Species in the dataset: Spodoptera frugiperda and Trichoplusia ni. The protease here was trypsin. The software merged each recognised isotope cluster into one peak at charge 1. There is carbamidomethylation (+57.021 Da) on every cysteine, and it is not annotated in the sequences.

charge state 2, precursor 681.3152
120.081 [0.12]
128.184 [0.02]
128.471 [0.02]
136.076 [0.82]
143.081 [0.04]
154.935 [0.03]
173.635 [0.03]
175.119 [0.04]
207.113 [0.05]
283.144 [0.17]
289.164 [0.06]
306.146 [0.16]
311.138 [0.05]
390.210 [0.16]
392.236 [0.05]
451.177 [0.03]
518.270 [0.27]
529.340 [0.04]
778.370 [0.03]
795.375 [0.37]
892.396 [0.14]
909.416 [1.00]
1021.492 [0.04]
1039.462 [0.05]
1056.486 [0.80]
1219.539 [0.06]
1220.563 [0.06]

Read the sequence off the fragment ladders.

The precursor sits at m/z 681.3152 with charge 2+, so the neutral mass is 1360.616 Da.

From the C-terminus, the y series, with water plus one proton (19.018) as its origin:
y1 175.119: +156.101 = R
y2 289.164: +114.045 = N
y3 390.210: +101.046 = T
y4 518.270: +128.060 = Q
y6 795.375: +277.105 = a gap that fits N + Y (order open)
y7 909.416: +114.041 = N
y8 1056.486: +147.070 = F
y9 1219.539: +163.053 = Y
MH+ - last y ion: 142.08 = a mass that would fit A + A

The b series goes from the N-terminus, and its starting value is a proton (1.007):
b2 143.081: +142.074 = a mass that would fit A + A
b3 306.146: +163.065 = Y

Sequence with mass gaps: (142.074 Da)YFN(277.105 Da)QTNR.

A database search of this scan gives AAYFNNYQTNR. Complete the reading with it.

Gap 142.074 -> AA (142.074)
Gap 277.105 -> NY (277.106)
Total: 1360.616 Da calculated, 1360.616 Da from the precursor.

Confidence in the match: 0.99
Ion assignments: 120.081 is imm F, 136.076 is imm Y, 143.081 is b2, 175.119 is y1, 283.144 is int YF-CO, 289.164 is y2, 306.146 is b3, 311.138 is int YF, 390.210 is y3, 518.270 is y4, 795.375 is y6, 892.396 is y7-NH3, 909.416 is y7, 1039.462 is y8-NH3, 1056.486 is y8, 1219.539 is y9